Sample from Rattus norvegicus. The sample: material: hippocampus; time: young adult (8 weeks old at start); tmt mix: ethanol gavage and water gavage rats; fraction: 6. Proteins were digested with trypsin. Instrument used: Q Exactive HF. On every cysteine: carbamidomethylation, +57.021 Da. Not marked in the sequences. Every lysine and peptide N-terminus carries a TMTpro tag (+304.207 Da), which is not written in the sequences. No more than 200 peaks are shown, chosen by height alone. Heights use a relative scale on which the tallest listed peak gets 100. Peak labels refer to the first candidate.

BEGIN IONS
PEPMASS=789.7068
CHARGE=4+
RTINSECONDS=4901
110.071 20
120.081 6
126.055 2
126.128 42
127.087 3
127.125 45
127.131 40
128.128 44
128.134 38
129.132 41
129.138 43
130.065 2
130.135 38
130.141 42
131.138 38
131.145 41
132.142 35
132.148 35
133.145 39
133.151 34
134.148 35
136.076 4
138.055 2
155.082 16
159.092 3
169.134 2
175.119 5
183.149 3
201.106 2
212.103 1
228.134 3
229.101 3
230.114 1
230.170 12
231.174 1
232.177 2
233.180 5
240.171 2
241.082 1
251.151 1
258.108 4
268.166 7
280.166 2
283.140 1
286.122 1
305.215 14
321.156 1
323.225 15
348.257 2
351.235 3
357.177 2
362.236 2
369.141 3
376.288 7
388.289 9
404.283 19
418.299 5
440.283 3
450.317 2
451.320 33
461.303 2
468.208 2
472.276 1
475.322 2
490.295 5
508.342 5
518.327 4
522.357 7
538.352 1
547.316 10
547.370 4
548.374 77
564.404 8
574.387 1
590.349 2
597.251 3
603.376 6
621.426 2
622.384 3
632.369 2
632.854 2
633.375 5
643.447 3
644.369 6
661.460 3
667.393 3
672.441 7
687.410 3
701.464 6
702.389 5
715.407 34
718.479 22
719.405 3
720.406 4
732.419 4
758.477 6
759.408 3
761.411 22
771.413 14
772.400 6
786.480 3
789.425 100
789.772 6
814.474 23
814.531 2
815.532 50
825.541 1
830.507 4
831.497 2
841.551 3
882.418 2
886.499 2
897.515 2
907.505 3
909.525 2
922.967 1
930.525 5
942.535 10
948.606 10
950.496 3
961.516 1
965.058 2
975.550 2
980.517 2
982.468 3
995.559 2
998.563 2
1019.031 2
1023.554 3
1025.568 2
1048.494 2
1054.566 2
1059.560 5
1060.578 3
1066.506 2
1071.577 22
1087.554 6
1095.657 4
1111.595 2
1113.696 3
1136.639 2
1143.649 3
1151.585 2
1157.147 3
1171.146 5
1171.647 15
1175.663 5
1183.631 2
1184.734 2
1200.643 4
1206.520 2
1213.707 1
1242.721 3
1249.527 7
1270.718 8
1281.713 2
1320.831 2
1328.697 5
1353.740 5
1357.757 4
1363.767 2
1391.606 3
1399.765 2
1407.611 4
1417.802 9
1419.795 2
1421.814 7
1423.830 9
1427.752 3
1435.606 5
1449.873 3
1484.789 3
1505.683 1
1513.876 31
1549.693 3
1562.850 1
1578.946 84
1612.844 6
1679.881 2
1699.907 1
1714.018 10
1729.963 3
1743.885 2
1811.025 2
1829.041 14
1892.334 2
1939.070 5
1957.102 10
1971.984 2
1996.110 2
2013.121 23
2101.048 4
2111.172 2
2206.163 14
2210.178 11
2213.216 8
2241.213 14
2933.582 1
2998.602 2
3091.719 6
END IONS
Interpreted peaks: 451.320 -> y1 +K; 548.374 -> y2 +P; 661.460 -> y3 +L; 718.479 -> y4 +G; 815.532 -> y5 +P; 362.236 -> b1 +G; 490.295 -> b2 +Q; 547.316 -> b3 +G; 644.369 -> b4 +P; 715.407 -> b5 +A; 814.474 -> b6 +V; 942.535 -> b7 +Q; 1071.577 -> b8 +E; 1281.713 -> b10 +PL; 1714.018 -> b11 +K; 1829.041 -> b12 +D; 1957.102 -> b13 +Q; 2111.172 -> b15 +GP; 1171.146 -> b17^2 +MV; 643.447 -> y3-H2O; 1811.025 -> b12-H2O; 1996.110 -> b14-H2O; 998.563 -> b14-H2O^2; 687.410 -> a5; 786.480 -> a6; 268.166 -> PAV internal; 283.140 -> QGP internal; 286.122 -> GPM internal; 357.177 -> VQE internal; 758.477 -> PLKD internal; 305.215 -> intact tag; 126.128 -> reporter ion; 127.125 -> reporter ion; 127.131 -> reporter ion; 128.128 -> reporter ion; 128.134 -> reporter ion; 129.132 -> reporter ion; 129.138 -> reporter ion; 130.135 -> reporter ion; 130.141 -> reporter ion; 131.138 -> reporter ion; 131.145 -> reporter ion; 132.142 -> reporter ion; 132.148 -> reporter ion; 133.145 -> reporter ion; 133.151 -> reporter ion; 134.148 -> reporter ion
Candidate peptides:
1. GQGPAVQEPLKDQGPMVPGLPK (near certain)
Chemical formula: C123[13C]21H238N30[15N]6O39S; Explained intensity: 54%; Bonds covered: 18 of 21; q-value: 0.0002; Source protein: Microtubule-associated protein 6 (Map6, Q63560); Protein positions: 646-667; Protein's organism: Rattus norvegicus; Neutral mass: 3154.798 Da; Order not shown by the fragments: P9-L10, G14-P15, M16-V17
Probably mixed in: VTVTSDGTLIIR (2+), giving 175.119 -> y1; 672.441 -> y6; 907.505 -> b6; 975.550 -> y9; 1175.663 -> y11